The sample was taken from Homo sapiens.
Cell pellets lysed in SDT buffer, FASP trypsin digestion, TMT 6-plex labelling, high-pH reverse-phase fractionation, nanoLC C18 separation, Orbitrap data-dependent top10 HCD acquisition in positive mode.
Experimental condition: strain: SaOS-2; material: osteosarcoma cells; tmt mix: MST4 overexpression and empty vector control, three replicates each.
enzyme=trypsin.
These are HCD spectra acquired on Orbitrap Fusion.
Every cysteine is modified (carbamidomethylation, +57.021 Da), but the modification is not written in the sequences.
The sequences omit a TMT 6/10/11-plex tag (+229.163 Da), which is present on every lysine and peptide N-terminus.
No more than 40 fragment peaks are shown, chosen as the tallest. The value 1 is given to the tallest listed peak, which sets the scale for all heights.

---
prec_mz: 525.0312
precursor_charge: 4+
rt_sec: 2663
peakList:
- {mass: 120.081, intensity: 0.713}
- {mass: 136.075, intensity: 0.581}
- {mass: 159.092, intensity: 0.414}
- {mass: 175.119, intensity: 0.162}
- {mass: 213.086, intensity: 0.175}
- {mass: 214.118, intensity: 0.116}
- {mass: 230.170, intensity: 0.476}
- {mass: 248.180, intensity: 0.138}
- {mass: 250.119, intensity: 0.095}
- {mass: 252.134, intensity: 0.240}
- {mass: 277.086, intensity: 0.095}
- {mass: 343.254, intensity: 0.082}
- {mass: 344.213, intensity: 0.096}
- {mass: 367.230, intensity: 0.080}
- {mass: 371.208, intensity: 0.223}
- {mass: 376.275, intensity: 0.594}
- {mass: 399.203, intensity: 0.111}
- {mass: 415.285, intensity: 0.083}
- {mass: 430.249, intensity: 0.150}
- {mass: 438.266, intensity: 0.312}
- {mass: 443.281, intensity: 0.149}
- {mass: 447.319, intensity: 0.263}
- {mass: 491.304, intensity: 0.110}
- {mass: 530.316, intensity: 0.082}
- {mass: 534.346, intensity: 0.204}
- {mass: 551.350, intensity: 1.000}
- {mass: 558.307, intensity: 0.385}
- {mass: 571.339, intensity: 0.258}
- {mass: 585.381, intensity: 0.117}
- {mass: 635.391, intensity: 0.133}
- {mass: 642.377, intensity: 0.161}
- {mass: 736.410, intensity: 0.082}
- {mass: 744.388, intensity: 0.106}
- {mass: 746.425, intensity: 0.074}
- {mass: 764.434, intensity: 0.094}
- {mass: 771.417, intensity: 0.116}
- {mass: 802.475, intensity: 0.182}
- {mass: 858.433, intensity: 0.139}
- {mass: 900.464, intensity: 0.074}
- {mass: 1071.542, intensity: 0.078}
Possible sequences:
1) AEQWNVNYVETSAK (99%)
Chemical formula: C88[13C]8H147N21[15N]2O29
Explained intensity: 40%
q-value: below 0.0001
Protein: Ras-related protein Ral-A (RALA, P11233)
Protein positions: 146-159
Order not shown by the fragments: A1-E2, V6-N7, Y8-V9, S12-A13
Annotated peaks:
ion	m/z
y(1)	376.28
y(3)	534.35
y(4)	635.39
y(5)	764.43
b(2)	430.25
b(3)	558.31
b(4)	744.39
b(5)	858.43
b(7)	1071.54
y(5)-H2O	746.43
a(3)	530.32
imm(Y)	136.08
imm(W)	159.09
cleaved tag	230.17